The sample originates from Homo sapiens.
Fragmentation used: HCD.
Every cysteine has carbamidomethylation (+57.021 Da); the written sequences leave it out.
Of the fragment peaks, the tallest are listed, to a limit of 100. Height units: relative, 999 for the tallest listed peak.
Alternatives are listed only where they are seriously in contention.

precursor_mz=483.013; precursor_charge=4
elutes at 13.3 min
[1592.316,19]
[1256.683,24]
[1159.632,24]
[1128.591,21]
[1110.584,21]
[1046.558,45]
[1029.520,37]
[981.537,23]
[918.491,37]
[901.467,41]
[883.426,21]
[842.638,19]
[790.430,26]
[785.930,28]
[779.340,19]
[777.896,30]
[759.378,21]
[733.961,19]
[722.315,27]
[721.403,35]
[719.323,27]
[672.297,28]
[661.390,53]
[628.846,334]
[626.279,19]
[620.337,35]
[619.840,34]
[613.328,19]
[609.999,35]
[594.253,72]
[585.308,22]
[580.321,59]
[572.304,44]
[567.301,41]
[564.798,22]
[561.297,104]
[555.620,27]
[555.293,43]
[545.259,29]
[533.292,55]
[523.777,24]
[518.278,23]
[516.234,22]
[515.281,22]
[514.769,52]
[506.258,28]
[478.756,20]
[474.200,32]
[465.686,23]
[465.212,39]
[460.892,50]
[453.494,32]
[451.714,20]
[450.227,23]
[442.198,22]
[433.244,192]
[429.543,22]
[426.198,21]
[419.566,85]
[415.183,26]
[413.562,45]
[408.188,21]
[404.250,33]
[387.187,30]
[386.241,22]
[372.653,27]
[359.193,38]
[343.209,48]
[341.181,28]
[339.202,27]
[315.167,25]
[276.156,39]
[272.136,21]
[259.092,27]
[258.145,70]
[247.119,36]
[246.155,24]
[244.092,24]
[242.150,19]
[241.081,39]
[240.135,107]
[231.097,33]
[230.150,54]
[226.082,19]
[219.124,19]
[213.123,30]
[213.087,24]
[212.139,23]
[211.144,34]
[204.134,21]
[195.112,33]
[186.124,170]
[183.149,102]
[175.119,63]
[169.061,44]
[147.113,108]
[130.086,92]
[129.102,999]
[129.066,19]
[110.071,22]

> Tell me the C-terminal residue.
Lysine, K.

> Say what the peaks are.
y1 +K at 147.113 | y2 +E at 276.156 | y3 +K at 404.250 | y4 +E at 533.292 | y5 +K at 661.390 | y6 +E at 790.430 | y7 +Q at 918.491 | y8 +Q at 1046.558 | y8++ at 523.777 | y9 +L at 1159.632 | y9++ at 580.321 | y10 +P at 1256.683 | y10++ at 628.846 | y10+++ at 419.566 | y12++ +GK at 721.403 | y13++ +E at 785.930 | y14+++ +E at 567.301 | y15+++ +K at 609.999 | b2 +TK at 230.150 | b3 +E at 359.193 | b5 +EG at 545.259 | y1-H2O at 129.102 | y1-NH3 at 130.086 | y2-H2O at 258.145 | y3-H2O at 386.241 | y4-H2O at 515.281 | y7-NH3 at 901.467 | y8-NH3 at 1029.520 | y8-H2O++ at 514.769 | y10-H2O++ at 619.840 | y10-NH3++ at 620.337 | b2-H2O at 212.139 | b2-NH3 at 213.123 | b3-H2O at 341.181 | b8-H2O++ at 433.244 | b10-H2O++ at 561.297 | precursor-NH3++++ at 478.756 | int(EGK) at 315.167 | int(PLQ) at 339.202 | int(KEE) at 387.187

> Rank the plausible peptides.
1. TKEEGKPLQQEKEKEK, high

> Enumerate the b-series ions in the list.
b2, b3 and b5.

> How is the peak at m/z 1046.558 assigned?
You are looking at y8 at m/z 1046.558, which corresponds to the last 8 residues (QQEKEKEK), charge 1+.

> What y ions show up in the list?
y1, y2, y3, y4, y5, y6, y7, y8, y9, y10, y12, y13, y14 and y15.